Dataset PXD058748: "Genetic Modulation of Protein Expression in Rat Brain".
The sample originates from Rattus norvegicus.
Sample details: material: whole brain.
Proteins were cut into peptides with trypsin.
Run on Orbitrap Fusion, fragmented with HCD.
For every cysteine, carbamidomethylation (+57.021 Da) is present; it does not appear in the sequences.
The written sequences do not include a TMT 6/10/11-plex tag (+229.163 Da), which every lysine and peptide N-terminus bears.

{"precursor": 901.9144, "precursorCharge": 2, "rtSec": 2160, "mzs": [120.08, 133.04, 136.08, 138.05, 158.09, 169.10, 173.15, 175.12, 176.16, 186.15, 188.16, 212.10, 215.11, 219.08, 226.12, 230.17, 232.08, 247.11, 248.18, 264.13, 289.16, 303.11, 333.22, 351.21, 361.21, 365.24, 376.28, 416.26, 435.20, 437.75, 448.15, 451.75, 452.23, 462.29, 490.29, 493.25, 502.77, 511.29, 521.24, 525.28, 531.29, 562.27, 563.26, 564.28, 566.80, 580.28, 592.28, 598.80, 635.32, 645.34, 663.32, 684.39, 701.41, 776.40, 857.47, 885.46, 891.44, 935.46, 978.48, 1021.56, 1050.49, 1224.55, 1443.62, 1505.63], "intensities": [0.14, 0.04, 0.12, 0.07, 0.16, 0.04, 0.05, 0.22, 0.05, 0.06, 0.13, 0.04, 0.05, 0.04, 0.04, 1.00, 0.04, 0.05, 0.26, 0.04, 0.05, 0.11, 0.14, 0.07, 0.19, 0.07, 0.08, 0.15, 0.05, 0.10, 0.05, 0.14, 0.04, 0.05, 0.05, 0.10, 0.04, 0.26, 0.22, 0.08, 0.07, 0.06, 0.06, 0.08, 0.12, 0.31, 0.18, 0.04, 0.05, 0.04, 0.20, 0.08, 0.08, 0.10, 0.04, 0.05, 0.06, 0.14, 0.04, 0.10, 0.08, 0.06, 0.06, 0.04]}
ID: MCAALNSMDQYGGR
Posterior probability: 0.99
Chemical formula: C70[13C]4H120N21[15N]O24S3
Calculated mass: 1801.8113 Da
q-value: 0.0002
From protein: Protein bassoon (Bsn, O88778)
Species: Rattus norvegicus
Order not fixed by the main ion series: N6-D9
Fragment annotation: 133.04 Imm-C(cam), 136.08 Imm-Y, 158.09 y1-NH3, 175.12 y1, 215.11 y2-NH3, 230.17 tag ion, 289.16 y3, 303.11 int. CAA, 333.22 a1, 361.21 b1, 435.20 y4-NH3, 448.15 int. NSMD, 452.23 y4, 493.25 a2, 521.24 b2, 563.26 y5-NH3, 564.28 a3, 580.28 y5, 592.28 b3, 635.32 a4, 663.32 b4, 776.40 b5